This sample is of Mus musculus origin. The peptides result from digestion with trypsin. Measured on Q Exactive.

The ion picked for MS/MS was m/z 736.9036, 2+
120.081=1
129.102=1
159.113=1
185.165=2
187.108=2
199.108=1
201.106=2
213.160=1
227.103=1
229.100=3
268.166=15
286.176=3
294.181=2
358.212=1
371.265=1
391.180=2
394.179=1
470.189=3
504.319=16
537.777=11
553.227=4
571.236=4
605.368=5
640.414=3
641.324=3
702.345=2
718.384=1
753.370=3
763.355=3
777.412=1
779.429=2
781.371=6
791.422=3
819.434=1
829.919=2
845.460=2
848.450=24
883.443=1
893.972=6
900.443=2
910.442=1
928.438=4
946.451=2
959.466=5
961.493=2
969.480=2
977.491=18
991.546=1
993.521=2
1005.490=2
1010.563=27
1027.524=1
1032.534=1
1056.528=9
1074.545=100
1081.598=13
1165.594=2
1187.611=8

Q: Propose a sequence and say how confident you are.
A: VSVLPEGGETPLFK (99%)

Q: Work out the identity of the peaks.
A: [(120.08, "imm. F"), (129.10, "y1-H2O"), (159.11, "a2"), (185.17, "int. VL-CO"), (187.11, "b2"), (199.11, "int. TP"), (213.16, "int. VL"), (227.10, "int. PE"), (268.17, "b3-H2O"), (286.18, "b3"), (294.18, "y2"), (358.21, "int. PLF"), (470.19, "int. PEGGE"), (504.32, "y4"), (537.78, "y10(2+)"), (571.24, "int. PEGGET"), (605.37, "y5"), (791.42, "y7"), (848.45, "y8"), (969.48, "b10"), (977.49, "y9"), (1056.53, "y10-H2O"), (1074.55, "y10")]

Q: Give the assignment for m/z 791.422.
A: The peak at m/z 791.422 is the ion y7, which here means the last 7 residues (GETPLFK), charge 1+.

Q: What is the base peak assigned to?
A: The peak at m/z 1074.545 belongs to y10, i.e. the last 10 residues (PEGGETPLFK), charge 1+.

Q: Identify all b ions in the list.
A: b2, b3 and b10.